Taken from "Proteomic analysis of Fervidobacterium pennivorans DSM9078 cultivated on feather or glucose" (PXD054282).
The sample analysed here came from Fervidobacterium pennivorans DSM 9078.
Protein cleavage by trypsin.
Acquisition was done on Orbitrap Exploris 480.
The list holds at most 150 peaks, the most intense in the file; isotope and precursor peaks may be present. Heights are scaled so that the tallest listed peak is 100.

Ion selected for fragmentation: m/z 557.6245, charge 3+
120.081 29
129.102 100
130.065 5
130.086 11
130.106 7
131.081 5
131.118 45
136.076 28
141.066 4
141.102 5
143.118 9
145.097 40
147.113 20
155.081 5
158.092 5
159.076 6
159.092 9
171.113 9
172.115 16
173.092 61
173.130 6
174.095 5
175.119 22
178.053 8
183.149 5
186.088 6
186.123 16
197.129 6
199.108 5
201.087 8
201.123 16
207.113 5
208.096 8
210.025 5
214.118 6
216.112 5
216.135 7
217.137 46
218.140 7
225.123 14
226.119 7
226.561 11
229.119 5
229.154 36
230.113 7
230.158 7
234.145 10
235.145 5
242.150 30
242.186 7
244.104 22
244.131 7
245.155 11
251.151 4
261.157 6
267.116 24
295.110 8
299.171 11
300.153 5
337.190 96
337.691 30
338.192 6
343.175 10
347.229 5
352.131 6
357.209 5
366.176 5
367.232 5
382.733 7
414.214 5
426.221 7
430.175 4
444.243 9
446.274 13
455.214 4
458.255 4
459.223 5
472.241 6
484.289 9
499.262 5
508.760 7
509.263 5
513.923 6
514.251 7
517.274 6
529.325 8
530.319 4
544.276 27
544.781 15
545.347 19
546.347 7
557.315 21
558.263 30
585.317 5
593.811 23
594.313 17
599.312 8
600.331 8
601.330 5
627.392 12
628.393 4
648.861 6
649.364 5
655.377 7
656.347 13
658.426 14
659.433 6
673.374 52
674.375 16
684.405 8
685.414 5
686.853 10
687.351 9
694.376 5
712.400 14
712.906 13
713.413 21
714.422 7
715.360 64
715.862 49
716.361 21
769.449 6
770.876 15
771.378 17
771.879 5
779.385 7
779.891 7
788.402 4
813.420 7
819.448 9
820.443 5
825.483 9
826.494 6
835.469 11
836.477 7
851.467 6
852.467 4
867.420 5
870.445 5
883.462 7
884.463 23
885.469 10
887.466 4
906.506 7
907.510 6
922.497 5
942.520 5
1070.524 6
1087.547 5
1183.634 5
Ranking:
1) LQGWVAEVDPTSGRR (confident, 99%)
Formula: C72H115N23O23 | Calculated monoisotopic mass: 1669.8536 Da | Error: -1.2 ppm | Backbone bonds with an ion: 10 of 14 | Protein's organism: Fervidobacterium pennivorans
Peak labels:
mz,ion
175.119,y1 +R
673.374,y6
337.190,y6(2+)
788.402,y7 +D
887.466,y8 +V
444.243,y8(2+)
508.760,y9(2+) +E
1087.547,y10 +A
544.276,y10(2+)
593.811,y11(2+) +V
686.853,y12(2+) +W
715.360,y13(2+) +G
779.385,y14(2+) +Q
242.150,b2 +LQ
299.171,b3 +G
883.462,b8
158.092,y1-17
656.347,y6-17
771.378,y7-17
870.445,y8-17
1070.524,y10-17
770.876,y14-17(2+)
225.123,b2-17
300.153,internal VAE
343.175,internal GWV
414.214,internal GWVA
499.262,internal PTSGR
159.092,W immonium
337.691,y6(2+) iso1
338.192,y6(2+) iso2
509.263,y9(2+) iso1
544.781,y10(2+) iso1
594.313,y11(2+) iso1
674.375,y6 iso1
687.351,y12(2+) iso1
715.862,y13(2+) iso1
779.891,y14(2+) iso1
Probably co-isolated: MIKIDDKLIDHLSK, charge 3, m/z 556.98; its peaks: y1 147.113, y2 234.145, y3 347.229, y4 484.289, y5 599.312, y6 712.400, b6 716.361, y7 825.483, y10 1183.634